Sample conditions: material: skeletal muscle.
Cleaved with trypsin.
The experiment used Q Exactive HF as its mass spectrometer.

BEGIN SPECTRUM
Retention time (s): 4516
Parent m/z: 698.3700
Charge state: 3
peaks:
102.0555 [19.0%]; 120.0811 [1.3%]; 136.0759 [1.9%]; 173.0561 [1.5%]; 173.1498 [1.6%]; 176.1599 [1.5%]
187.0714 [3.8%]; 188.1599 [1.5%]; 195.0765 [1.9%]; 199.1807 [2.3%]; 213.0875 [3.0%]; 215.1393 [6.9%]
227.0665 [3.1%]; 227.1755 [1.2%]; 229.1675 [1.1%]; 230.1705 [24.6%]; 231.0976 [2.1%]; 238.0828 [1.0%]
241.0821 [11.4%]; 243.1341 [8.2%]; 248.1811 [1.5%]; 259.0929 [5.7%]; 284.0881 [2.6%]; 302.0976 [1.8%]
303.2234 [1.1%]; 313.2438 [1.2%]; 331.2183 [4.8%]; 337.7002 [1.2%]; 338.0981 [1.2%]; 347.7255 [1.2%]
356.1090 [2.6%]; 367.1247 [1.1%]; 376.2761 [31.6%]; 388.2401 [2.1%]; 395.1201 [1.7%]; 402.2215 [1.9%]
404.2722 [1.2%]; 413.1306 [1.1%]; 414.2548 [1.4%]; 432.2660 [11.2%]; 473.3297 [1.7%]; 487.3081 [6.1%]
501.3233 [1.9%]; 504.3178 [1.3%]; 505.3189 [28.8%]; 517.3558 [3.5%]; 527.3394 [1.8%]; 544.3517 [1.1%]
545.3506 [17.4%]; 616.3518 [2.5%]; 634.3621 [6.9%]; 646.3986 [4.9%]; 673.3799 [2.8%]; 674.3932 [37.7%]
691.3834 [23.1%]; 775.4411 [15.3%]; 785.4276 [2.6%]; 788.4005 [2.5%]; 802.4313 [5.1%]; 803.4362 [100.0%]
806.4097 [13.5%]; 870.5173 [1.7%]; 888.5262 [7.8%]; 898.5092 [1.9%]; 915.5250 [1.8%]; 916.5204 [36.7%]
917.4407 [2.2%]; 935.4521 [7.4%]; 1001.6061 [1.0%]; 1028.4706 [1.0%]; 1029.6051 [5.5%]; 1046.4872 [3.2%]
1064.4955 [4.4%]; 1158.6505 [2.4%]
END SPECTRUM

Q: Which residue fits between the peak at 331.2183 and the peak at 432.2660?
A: The separation is 101.0477, consistent with threonine (T) at residue mass 101.0477.

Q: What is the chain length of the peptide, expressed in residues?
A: 14 residues.

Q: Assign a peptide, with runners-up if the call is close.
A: (tmt)-TTLEELLEEDGEEK(tmt) [99%]

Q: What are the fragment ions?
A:
imm. E: 102.0555
internal DG: 173.0561
internal GE: 187.0714
internal LL-CO: 199.1807
internal TL: 215.1393
internal LL: 227.1755
whole tag: 230.1705
internal EE-CO: 231.0976
internal EE-H2O: 241.0821
internal LE: 243.1341
internal EE: 259.0929
internal EDG-H2O: 284.0881
internal EDG: 302.0976
a(1): 303.2234
b(1): 331.2183
y(1): 376.2761
a(2): 404.2722
b(2)-H2O: 414.2548
b(2): 432.2660
y(2)-H2O: 487.3081
y(2): 505.3189
a(3): 517.3558
b(3)-H2O: 527.3394
b(3): 545.3506
y(3)-H2O: 616.3518
y(3): 634.3621
a(4): 646.3986
b(4): 674.3932
y(4): 691.3834
a(5): 775.4411
b(5)-H2O: 785.4276
y(5)-H2O: 788.4005
b(5): 803.4362
y(5): 806.4097
a(6): 888.5262
b(6)-H2O: 898.5092
b(6): 916.5204
y(6)-H2O: 917.4407
y(6): 935.4521
a(7): 1001.6061
b(7): 1029.6051
y(7)-H2O: 1046.4872
y(7): 1064.4955
b(8): 1158.6505

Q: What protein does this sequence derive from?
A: Titin (Ttn, A2ASS6), residues 1267 to 1280.

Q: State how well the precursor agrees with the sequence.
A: The calculated value is m/z 698.3682, and the resulting error is +2.5 ppm.

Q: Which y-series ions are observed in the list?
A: y1, y2, y3, y4, y5, y6 and y7.